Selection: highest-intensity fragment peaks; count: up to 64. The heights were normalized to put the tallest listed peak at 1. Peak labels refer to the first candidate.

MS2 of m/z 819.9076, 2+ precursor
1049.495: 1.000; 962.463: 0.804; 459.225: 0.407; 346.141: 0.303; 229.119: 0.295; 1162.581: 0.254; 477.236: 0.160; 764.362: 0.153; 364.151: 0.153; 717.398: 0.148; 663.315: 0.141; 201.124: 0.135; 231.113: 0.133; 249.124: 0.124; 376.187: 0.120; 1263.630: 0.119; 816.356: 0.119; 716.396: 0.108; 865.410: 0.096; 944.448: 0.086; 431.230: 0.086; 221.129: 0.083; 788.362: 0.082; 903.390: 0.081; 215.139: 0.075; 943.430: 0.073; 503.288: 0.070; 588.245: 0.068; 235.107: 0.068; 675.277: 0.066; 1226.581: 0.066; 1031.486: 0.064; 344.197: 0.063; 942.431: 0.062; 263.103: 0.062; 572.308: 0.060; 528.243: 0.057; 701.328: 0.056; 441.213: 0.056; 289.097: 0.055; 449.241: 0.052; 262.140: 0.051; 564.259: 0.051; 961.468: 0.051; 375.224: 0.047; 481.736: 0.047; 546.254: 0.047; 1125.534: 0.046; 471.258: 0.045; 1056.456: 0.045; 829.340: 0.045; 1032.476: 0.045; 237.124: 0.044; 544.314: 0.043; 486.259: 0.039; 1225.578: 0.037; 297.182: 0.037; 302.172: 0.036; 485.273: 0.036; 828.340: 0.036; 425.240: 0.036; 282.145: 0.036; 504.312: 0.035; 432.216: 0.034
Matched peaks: y2 +DK 262.140, y3 +L 375.224, y4 +Q 503.288, y5 +C(+57.02) 663.315, y6 +T 764.362, y7 +T 865.410, y8 +P 962.463, y8^2 481.736, y9 +S 1049.495, y10 +I 1162.581, y11 +T 1263.630, b2 +ID 229.119, b3 +F 376.187, b4 +T 477.236, y4-H2O 485.273, y4-NH3 486.259, y8-H2O 944.448, y9-H2O 1031.486, y9-NH3 1032.476, b4-H2O 459.225, b5-H2O 572.308, a2 201.124, a4 449.241, int TI 215.139, int FT-CO 221.129, int FT-H2O 231.113, int DF-CO 235.107, int FT 249.124, int DF 263.103, int C(+57.02)Q 289.097, int TIS 302.172, int DFT-H2O 346.141, int DFT 364.151, int PTTC(+57.02)Q 588.245, int PTTC(+57.02)QL 701.328
Assignment: IDFTISPTTC(+57.02)QLDK
Certainty: very strong, 99%
Could also be: nothing close
Modifications: carbamidomethylation on C10
Calculated monoisotopic mass: 1637.7971 Da
Precursor mass error: +2.2 ppm
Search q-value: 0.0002
Source protein: LOW QUALITY PROTEIN: uncharacterized protein LOC113519879 (LOC113519879, A0ABM3MZ11)
Measured neutral mass: 1637.801 Da
Stretches of unproven order: I1-D2, D13-K14

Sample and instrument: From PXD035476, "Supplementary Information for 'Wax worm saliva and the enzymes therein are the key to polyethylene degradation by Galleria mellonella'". organism=Galleria mellonella. The sample: material: saliva; time: larva; medium: beeswax. Digestion was done with trypsin. Acquired on Q Exactive HF.